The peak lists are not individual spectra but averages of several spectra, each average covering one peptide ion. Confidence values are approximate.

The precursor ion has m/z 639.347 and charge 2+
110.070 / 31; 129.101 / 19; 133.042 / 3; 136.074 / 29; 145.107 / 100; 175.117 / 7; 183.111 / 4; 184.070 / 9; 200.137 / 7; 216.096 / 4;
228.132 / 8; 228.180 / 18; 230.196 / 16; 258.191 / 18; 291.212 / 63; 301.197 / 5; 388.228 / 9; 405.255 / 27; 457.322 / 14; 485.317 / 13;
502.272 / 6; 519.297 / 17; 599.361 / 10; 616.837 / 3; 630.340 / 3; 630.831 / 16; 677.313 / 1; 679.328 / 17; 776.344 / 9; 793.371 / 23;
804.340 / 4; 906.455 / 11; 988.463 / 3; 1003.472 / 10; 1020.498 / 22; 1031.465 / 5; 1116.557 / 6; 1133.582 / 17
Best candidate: (itraq4)-INLNC(cam)NNK(itraq4)
Reliability: 99%
Competing matches: -
Modifications: an iTRAQ 4-plex tag on the N-terminus, carbamidomethylation on C5 and an iTRAQ 4-plex tag on K8; Molecular formula: C47[13C]6H92N16[15N]2O16S; Matched intensity: 72%; Cleavages seen: 7 of 7
Annotated peaks: 133.04 = imm C(cam), 145.11 = whole tag, 200.14 = NL-CO internal, 228.13 = NL internal, 230.20 = a1, 258.19 = b1, 291.21 = y1, 388.23 = y2-NH3, 405.26 = y2, 457.32 = a3, 485.32 = b3, 502.27 = y3-NH3, 519.30 = y3, 599.36 = b4, 630.34 = parent-H2O++, 630.83 = parent-NH3++, 679.33 = y4, 776.34 = y5-NH3, 793.37 = y5, 906.46 = y6, 1003.47 = y7-NH3, 1020.50 = y7

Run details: Sample origin: Plasmodium falciparum. Note that fragmentation was by HCD.